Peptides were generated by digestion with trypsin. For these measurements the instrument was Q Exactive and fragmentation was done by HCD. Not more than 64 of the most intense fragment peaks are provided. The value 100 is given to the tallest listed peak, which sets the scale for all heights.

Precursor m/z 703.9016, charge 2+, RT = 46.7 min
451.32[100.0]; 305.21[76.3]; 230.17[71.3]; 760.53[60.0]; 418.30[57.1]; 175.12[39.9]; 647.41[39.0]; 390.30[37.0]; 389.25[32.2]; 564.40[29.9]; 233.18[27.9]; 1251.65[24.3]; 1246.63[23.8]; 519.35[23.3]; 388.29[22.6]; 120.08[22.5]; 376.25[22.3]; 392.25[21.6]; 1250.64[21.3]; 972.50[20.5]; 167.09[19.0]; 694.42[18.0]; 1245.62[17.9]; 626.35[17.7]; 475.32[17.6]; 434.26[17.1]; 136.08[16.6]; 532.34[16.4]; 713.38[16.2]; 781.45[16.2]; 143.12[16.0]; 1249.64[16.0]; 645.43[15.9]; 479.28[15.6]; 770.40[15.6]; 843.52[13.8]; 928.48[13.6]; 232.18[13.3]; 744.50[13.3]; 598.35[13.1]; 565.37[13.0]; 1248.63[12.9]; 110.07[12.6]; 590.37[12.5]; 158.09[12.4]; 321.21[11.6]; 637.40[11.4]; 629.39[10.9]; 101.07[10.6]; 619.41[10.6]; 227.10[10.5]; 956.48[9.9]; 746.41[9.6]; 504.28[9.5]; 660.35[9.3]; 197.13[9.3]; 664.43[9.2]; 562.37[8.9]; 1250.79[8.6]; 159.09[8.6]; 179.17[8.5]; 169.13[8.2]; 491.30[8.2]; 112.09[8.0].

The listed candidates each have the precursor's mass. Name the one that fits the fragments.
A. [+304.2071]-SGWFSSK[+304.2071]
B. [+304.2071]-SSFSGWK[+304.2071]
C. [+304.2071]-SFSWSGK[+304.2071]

Pick B, [+304.2071]-SSFSGWK[+304.2071]. Matched b and y ions stand at 3 for A, 10 for B and 5 for C.

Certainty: high, 99%
Peak assignments:
451.32 → y1+
305.21 → tag ion
120.08 → imm F
392.25 → b1+
694.42 → y3+
626.35 → b3+
713.38 → b4+
781.45 → y4+
479.28 → b2+
770.40 → b5+
928.48 → a6+
598.35 → a3+
637.40 → y2+
956.48 → b6+
159.09 → imm W
Apparently also in the isolation window: [+304.2071]-EPELEDLTR, 2+, precursor 703.38. Ions: y1+ 175.12, y3+ 389.25, y4+ 504.28, b3+ 660.35, y6+ 746.41, y8+ 972.50